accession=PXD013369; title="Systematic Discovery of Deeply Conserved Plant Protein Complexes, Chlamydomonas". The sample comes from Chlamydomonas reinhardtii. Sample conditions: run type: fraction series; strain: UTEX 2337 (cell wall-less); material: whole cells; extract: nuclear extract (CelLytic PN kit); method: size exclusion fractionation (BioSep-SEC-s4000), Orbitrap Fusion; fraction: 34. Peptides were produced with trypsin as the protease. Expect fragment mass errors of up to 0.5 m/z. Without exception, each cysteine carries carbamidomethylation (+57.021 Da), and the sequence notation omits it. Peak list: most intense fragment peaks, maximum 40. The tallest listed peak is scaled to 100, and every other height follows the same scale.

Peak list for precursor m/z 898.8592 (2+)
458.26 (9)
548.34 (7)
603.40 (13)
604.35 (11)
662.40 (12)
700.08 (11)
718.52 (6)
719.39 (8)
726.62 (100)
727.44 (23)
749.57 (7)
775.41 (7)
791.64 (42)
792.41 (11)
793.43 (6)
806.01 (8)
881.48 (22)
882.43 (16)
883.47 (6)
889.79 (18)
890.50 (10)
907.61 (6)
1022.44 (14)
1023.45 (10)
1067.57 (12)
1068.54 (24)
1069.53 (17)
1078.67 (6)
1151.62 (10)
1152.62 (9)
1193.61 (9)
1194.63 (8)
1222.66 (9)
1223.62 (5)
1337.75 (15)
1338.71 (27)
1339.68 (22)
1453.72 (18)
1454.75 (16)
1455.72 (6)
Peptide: GELCDAEDNMNCQLK
Confidence: very strong, 99%
Alternative assignments: n/a
Modified residues: only the fixed ones
Formula: C69H113N21O29S3
Theoretical neutral mass: 1795.7175 Da
Share of listed intensity explained: 23%
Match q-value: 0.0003
Source protein: Small nuclear ribonucleoprotein Sm D3 (CHLRE_10g455300v5, A8I0E2)
Position in protein: 35-49
Assignments: 548.34 y4+ | 662.40 y5+ | 749.57 y12++ | 775.41 b7+ | 806.01 y13++ | 889.79 prec-H2O++ | 907.61 y7+ | 1022.44 y8+ | 1023.45 y8+ 13C | 1151.62 y9+ | 1152.62 y9+ 13C | 1222.66 y10+ | 1223.62 y10+ 13C | 1337.75 y11+